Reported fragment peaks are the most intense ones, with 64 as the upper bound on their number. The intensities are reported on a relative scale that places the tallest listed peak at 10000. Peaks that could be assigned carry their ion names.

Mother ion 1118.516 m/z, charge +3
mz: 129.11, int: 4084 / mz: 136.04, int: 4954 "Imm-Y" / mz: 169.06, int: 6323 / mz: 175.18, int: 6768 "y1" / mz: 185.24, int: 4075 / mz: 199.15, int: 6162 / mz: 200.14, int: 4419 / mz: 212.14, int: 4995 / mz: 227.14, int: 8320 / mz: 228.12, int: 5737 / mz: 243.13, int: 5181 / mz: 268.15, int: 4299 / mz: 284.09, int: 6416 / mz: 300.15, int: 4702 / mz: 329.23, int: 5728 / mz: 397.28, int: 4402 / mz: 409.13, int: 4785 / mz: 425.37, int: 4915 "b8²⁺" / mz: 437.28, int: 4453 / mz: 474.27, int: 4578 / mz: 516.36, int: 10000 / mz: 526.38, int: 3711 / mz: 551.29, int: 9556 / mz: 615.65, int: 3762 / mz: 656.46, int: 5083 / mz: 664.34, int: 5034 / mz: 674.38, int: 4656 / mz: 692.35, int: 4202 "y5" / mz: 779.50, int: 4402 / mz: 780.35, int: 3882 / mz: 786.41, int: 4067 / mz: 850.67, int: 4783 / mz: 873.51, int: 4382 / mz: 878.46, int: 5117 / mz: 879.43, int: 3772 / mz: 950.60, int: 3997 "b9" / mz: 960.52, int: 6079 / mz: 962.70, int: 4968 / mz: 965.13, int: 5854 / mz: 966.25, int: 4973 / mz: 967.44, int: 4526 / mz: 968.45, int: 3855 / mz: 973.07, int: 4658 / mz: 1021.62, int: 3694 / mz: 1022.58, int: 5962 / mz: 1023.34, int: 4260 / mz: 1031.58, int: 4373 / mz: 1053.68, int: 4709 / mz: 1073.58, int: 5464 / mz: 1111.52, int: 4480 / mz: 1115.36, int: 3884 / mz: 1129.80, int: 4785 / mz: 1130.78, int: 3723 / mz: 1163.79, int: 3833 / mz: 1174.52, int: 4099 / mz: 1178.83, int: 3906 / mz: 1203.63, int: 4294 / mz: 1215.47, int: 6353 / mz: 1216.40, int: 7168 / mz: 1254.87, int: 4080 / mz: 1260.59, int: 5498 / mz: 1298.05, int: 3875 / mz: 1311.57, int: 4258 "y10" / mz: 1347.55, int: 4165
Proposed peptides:
* HPTIESLATVIIEGEPEPEPYDEDEDWSR, probability 90%
Chemical formula: C147H217N35O55
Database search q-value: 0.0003
Stretches of unproven order: H1-A8, V10-E19, P20-D24, E25-S28

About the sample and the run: The sample originates from Mycolicibacterium smegmatis. The sample: material: whole cells; medium: Middlebrook 7H9; time: mid-exponential phase (OD600 0.8); genotype: nagA deletion mutant. The protease here was trypsin. MS used: Orbitrap Fusion. Fragments were measured at unit resolution, so match them within 0.5 m/z.